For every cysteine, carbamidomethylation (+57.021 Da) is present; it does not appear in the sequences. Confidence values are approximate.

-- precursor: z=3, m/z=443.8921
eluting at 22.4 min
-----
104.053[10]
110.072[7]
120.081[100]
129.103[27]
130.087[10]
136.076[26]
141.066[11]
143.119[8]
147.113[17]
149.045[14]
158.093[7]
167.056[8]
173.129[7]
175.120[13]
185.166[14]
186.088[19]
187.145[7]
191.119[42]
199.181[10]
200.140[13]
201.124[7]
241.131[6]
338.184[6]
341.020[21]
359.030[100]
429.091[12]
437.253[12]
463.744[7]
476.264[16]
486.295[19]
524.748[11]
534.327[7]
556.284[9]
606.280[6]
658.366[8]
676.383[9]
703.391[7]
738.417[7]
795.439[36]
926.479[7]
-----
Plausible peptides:
1. AFGGAMGGFTTGKK - 90%
Share of listed intensity explained: 44%
Cleavages seen: 6 of 13
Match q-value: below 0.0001
Observed mass: 1328.654 Da
Stretches of unproven order: A1-F2, G3-A5, G8-F9, T10-K13
Annotated peaks: 147.113 is y1 | 534.327 is y5 | 738.417 is y7 | 795.439 is y8 | 926.479 is y9 | 463.744 is y9++ | 556.284 is y12++ | 129.103 is y1-H2O | 130.087 is y1-NH3 | 191.119 is a2 | 186.088 is internal GGA | 104.053 is imm. M | 120.081 is imm. F

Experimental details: Experimental condition: organism: mouse cecal microbiota; treatment: 100% U-13C glucose labelling; medium: deoxygenated M9 medium with 0.3 g/L sodium thioglycolate; setting: anaerobic incubation. Enzymatic digestion was performed using trypsin. Data were collected with HCD fragmentation on Orbitrap Fusion Lumos.